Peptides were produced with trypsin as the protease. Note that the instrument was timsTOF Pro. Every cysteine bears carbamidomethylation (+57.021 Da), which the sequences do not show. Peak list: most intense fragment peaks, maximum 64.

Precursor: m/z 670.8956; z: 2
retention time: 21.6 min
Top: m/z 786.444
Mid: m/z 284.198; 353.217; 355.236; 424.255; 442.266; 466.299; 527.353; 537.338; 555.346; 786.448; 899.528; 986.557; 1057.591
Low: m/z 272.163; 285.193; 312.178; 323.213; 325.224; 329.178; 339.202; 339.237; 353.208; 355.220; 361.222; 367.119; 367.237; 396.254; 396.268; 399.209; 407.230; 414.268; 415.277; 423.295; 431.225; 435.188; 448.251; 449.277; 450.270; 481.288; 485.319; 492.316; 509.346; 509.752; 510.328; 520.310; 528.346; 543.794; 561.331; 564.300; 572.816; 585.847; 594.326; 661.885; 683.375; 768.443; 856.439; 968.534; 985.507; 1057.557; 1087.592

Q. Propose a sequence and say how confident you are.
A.
  GLLASIPQLSSVR, 99%

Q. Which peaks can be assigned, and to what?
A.
361.22 y3
448.25 y4
561.33 y5
786.45 y7
899.53 y8
450.27 y8^2+
986.56 y9
1057.59 y10
585.85 y11^2+
284.20 b3
355.24 b4
442.27 b5
555.35 b6
431.23 y4-17
768.44 y7-18
968.53 y9-18
424.26 b5-18
537.34 b6-18
414.27 a5
527.35 a6
661.89 precursor-18^2+
339.20 int. IPQ

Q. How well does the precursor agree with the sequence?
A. Theoretical m/z = 670.8985, thus error = -4.2 ppm.

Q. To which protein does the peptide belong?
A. Oligopeptide/dipeptide ABC transporter, ATPase subunit (Amuc_1852, B2UN55), residues 255 to 267.